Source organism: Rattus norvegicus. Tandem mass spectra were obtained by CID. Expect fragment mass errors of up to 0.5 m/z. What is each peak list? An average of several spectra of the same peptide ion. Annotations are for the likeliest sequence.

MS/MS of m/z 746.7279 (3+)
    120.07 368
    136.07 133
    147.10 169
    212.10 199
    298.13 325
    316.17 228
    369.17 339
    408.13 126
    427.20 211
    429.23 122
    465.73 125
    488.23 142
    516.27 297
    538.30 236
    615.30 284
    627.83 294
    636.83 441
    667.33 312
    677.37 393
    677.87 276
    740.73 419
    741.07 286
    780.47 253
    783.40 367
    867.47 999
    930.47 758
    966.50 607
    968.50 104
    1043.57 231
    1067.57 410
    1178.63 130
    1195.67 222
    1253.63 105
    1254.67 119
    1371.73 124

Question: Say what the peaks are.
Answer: 147.10: y(1) +K, 212.10: y(3)²⁺ +YL, 538.30: y(4) +D, 667.33: y(5) +E, 780.47: y(6) +L, 867.47: y(7) +S, 966.50: y(8) +V, 1067.57: y(9) +T, 1195.67: y(10) +Q, 615.30: b(6), 783.40: b(8) +PA, 930.47: b(9) +F, 465.73: b(9)²⁺, 1043.57: b(10) +L, 636.83: b(12)²⁺ +QT, 1371.73: b(13) +V, 1178.63: y(10)-NH3, 1254.67: b(12)-H2O, 627.83: b(12)-H2O²⁺, 677.37: b(13)-H2O²⁺, 740.73: parent-H2O³⁺, 120.07: imm(F), 136.07: imm(Y)

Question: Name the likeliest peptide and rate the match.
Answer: VPAEAFPAFLQTVSLEDYLK
Assignment confidence: 99%

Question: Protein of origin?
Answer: NADH dehydrogenase (ubiquinone) complex I, assembly factor 6 (Ndufaf6, D3ZN43), residues 280 to 299.

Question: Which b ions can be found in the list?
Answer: b6, b8, b9, b10, b12 and b13.